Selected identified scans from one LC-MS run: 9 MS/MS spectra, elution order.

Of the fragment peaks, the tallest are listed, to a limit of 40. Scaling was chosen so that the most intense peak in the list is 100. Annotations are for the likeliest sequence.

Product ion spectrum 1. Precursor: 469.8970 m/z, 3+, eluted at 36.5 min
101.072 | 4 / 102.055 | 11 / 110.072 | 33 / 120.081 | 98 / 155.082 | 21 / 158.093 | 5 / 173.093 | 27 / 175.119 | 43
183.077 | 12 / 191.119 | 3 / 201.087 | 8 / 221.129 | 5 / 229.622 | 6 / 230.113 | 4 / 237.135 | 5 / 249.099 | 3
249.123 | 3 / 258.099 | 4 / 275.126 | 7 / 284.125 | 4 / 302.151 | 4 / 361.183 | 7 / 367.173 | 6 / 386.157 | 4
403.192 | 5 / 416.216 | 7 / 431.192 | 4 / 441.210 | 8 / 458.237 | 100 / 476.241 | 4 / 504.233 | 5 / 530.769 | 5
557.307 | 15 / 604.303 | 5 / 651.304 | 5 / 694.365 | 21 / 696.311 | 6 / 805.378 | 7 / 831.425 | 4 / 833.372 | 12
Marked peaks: y1 (175.119), y3 (361.183), y4 (458.237), y4²⁺ (229.622), y5 (557.307), y6 (694.365), y7 (831.425), y7²⁺ (416.216), y9²⁺ (530.769), y10²⁺ (604.303), b2 (201.087), y1-NH3 (158.093), y4-NH3 (441.210), b2-H2O (183.077), b4-H2O (431.192), b6-H2O (696.311), b7-H2O (833.372), a1 (102.055), a2 (173.093), int. FT-CO (221.129), int. TQ (230.113), int. HV (237.135), int. FT (249.123), int. HH (275.126), int. PAD (284.125), int. TQH (367.173), int. TQHH (504.233), imm Q (101.072), imm H (110.072), imm F (120.081)
Proposed sequence: EAFTQHHVPADR 0.99
Calculated mass: 1406.6691 Da | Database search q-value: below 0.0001 | Species: Leishmania tarentolae

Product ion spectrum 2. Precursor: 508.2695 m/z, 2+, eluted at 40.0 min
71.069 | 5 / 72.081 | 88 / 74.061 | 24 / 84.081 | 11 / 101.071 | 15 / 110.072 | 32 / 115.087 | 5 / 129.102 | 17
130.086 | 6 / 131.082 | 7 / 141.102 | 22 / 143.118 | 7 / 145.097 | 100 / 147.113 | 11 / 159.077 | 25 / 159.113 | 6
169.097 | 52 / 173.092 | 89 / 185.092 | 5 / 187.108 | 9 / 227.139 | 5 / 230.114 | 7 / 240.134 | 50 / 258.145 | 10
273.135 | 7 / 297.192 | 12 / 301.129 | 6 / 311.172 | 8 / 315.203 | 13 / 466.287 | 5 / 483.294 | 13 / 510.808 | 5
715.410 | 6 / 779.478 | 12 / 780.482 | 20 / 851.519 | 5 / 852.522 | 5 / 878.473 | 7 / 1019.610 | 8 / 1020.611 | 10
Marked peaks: y6 (715.410), y7 (878.473), b2 (301.129), a2 (273.135), imm V (72.081), imm H (110.072)
Proposed sequence: HYENVVVR 0.90
Calculated mass: 1014.5247 Da | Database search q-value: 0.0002 | Species: Leishmania tarentolae

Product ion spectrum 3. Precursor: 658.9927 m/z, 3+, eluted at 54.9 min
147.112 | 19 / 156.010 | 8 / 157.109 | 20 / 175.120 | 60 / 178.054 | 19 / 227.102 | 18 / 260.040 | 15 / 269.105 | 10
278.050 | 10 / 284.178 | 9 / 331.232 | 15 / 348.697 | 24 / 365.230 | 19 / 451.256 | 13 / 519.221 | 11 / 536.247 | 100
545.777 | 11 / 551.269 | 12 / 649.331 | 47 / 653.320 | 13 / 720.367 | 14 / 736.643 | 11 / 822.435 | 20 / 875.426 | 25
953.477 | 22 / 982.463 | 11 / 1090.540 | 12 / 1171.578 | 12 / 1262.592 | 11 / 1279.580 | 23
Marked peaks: y1 (175.120), y4²⁺ (284.178), y5²⁺ (348.697), y12²⁺ (720.367), b4 (536.247), b5 (649.331), b7 (875.426), b11 (1279.580), y1-H2O (157.109), y3-NH3 (451.256), y8-NH3 (982.463), b4-NH3 (519.221), precursor-NH3³⁺ (653.320), int. PE (227.102)
Proposed sequence: RYTDIPETSTDEVHRR 0.90
Calculated mass: 1973.9555 Da | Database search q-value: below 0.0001 | Species: Leishmania tarentolae

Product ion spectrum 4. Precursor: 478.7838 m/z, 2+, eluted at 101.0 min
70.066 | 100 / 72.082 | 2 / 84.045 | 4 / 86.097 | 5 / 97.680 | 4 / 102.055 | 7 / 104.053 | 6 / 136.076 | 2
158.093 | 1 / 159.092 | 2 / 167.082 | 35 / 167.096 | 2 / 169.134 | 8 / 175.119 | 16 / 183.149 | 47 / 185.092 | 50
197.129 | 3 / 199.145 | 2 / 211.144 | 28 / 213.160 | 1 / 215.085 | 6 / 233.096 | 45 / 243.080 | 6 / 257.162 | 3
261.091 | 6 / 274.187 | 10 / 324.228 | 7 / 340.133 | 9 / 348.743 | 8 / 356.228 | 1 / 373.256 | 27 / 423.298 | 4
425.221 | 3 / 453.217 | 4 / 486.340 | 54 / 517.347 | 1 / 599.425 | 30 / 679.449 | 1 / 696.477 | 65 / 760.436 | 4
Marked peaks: y1 (175.119), y2 (274.187), y3 (373.256), y4 (486.340), y5 (599.425), y6 (696.477), y6²⁺ (348.743), b2 (261.091), y1-NH3 (158.093), y2-NH3 (257.162), y3-NH3 (356.228), y6-NH3 (679.449), b2-H2O (243.080), b3-H2O (340.133), b4-H2O (453.217), a1 (102.055), a2 (233.096), int. PL-CO (183.149), int. VV (199.145), int. PL (211.144), int. LV (213.160), int. PLL (324.228), int. PLLV (423.298), imm P (70.066), imm V (72.082), imm E-H2O (84.045), imm L/I (86.097), imm M (104.053)
Proposed sequence: EMPLLVVR 0.99
Calculated mass: 955.5525 Da | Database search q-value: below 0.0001 | Species: Leishmania tarentolae

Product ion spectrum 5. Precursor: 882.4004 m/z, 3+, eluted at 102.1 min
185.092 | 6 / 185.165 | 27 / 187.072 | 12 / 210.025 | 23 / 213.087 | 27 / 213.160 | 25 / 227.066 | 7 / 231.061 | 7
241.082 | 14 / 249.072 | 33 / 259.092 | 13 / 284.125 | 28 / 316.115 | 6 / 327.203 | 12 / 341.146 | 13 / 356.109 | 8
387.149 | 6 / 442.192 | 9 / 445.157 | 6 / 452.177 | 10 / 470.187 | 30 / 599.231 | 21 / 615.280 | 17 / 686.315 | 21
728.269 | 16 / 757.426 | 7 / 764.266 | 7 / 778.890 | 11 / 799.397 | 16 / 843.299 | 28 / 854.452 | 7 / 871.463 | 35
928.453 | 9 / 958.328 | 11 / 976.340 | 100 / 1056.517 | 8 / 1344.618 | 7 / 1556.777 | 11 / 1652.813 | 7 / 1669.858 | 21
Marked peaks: y2 (249.072), y7 (764.266), y9 (976.340), b2 (213.160), b3 (327.203), b8 (757.426), b9 (871.463), b16 (1556.777), b16²⁺ (778.890), b17 (1669.858), y2-H2O (231.061), y9-H2O (958.328), a2 (185.165), int. PS (185.092), int. DA (187.072), int. PD (213.087), int. EE-H2O (241.082), int. EE (259.092), int. PDA (284.125), int. GEE (316.115), int. PDAG (341.146), int. AGEE (387.149), int. GEEE (445.157), int. PDAGE (470.187), int. PDAGEE (599.231), int. PPSGFE (615.280)
Proposed sequence: VLNSSGAKNPPSGFEAIPDAGEEEDD 0.90
Calculated mass: 2644.1776 Da | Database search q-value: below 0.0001 | Species: Leishmania tarentolae

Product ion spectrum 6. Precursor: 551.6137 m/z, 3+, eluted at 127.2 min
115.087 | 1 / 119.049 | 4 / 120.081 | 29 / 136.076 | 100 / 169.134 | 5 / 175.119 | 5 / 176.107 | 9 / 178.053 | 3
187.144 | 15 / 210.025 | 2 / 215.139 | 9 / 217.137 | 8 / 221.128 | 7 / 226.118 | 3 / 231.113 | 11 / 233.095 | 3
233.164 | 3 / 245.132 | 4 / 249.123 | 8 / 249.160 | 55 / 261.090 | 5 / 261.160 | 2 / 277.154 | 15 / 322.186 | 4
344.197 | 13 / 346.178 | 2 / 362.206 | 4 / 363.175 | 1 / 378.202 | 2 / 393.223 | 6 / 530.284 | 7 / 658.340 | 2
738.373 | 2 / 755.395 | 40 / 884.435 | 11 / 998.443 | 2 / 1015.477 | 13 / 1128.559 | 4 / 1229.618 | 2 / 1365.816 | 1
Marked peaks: y1 (175.119), y2 (322.186), y3 (393.223), y4 (530.284), y5 (658.340), y6 (755.395), y6²⁺ (378.202), y7 (884.435), y8 (1015.477), y9 (1128.559), y10 (1229.618), b2 (277.154), y6-NH3 (738.373), y8-NH3 (998.443), a2 (249.160), int. TL-CO (187.144), int. TL (215.139), int. LM-CO (217.137), int. FT-CO (221.128), int. PQ (226.118), int. FT-H2O (231.113), int. ME-CO (233.095), int. LF-CO (233.164), int. LM (245.132), int. FT (249.123), int. ME (261.090), int. LF (261.160), int. LFT-H2O (344.197), int. TLM (346.178), int. LFT (362.206), int. PQH (363.175), imm F (120.081), imm Y (136.076)
Proposed sequence: YLFTLMEPQHAFR 0.99
Calculated mass: 1651.8181 Da | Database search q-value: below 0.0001 | Species: Leishmania tarentolae

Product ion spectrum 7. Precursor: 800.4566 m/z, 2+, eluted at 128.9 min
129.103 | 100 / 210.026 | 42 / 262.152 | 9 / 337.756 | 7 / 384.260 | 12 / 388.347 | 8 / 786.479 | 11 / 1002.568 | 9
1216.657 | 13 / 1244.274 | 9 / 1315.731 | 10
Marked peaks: y2 (262.152), y7 (786.479), y9 (1002.568), y11 (1216.657), y12 (1315.731), b4 (384.260), a2 (129.103)
Proposed sequence: GVKVDVDTLNALLSR 0.90
Calculated mass: 1598.8992 Da | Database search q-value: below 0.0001 | Species: Leishmania tarentolae

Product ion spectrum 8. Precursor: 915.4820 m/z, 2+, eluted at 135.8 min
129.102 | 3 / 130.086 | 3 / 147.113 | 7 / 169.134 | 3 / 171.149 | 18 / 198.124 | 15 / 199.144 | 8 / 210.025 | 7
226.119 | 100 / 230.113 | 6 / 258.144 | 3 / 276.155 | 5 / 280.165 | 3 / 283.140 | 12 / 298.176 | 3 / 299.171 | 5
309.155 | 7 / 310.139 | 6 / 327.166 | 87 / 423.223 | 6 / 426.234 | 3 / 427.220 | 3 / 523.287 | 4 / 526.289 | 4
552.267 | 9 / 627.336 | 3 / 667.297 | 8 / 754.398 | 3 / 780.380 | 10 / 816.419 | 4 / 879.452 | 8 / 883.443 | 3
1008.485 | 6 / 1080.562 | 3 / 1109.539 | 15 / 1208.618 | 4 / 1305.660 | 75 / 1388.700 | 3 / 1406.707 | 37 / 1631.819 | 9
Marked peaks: y1 (147.113), y2 (276.155), y3 (423.223), y4 (552.267), y5 (667.297), y6 (780.380), y7 (879.452), y8 (1008.485), y9 (1109.539), y10 (1208.618), y11 (1305.660), y12 (1406.707), y14 (1631.819), y14²⁺ (816.419), b2 (199.144), y1-H2O (129.102), y1-NH3 (130.086), y2-H2O (258.144), y12-H2O (1388.700), a2 (171.149), int. PQ-CO (198.124), int. PQ (226.119), int. QT (230.113), int. TPV-H2O (280.165), int. TPV (298.176), int. PQT-H2O (309.155), int. PQT (327.166), int. VPQT (426.234), int. PVTE (427.220), int. PQTPV (523.287), int. PVTEV (526.289)
Proposed sequence: VVPQTPVTEVIDEFEK 0.99
Calculated mass: 1828.9458 Da | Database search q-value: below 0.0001 | Species: Leishmania tarentolae

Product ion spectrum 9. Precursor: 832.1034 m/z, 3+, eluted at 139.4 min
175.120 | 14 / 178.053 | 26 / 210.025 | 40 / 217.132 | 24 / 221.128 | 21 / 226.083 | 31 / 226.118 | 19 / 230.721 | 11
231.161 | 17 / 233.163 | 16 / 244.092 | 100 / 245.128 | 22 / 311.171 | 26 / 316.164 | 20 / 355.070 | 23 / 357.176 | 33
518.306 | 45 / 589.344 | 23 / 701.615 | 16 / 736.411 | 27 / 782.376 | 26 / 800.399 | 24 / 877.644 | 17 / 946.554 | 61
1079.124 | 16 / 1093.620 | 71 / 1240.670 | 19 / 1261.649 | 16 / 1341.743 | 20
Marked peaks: y1 (175.120), y4 (518.306), y5 (589.344), y6 (736.411), y8 (946.554), y9 (1093.620), y10 (1240.670), y11 (1341.743), b2 (244.092), b3 (357.176), b6 (800.399), b2-H2O (226.083), b6-H2O (782.376), int. PF-CO (217.132), int. PQ (226.118), int. PF (245.128), int. PFA (316.164)
Proposed sequence: ENIWKEPQQTFFLPFAPFVR 0.99
Calculated mass: 2493.2845 Da | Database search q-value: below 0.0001 | Species: Leishmania tarentolae

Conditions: Species in the dataset: Leishmania tarentolae and Trypanosoma cruzi cruzi. The enzyme used for digestion was trypsin. The spectra were recorded on Q Exactive.